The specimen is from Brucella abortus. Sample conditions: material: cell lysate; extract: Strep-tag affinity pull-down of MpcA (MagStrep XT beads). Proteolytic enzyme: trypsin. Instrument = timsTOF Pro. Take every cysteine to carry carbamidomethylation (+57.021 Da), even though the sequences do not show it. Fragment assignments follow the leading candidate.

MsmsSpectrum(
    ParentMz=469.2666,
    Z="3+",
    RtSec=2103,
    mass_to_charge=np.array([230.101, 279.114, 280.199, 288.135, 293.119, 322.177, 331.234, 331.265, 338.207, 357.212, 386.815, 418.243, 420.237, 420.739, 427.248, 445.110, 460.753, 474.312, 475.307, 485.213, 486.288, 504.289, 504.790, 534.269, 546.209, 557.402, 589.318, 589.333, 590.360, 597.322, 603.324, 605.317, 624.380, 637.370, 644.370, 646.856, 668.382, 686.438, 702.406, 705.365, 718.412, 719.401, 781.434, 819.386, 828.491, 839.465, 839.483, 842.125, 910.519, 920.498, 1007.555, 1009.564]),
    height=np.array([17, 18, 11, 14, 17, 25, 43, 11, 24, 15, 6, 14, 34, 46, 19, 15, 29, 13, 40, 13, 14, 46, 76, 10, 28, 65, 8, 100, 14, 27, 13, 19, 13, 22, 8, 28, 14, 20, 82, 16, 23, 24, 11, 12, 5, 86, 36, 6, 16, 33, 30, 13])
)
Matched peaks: 589.333 is y5; 839.465 is y7; 702.406 is y6; 504.289 is y9²⁺; 420.237 is y7²⁺; 1007.555 is y9; 646.856 is y12²⁺; 597.322 is y11²⁺; 910.519 is y8; 474.312 is y4; 534.269 is internal PAHID
What it could be:
* LVADPAHIDSVLR 0.99
Modified residues: none
From protein: Tryptophan--tRNA ligase (trpS, Q57FN2)
Residues: 347-359
Species: Brucella abortus
Measured neutral mass: 1404.778 Da
Order not shown by the fragments: A3-D4, S10-R13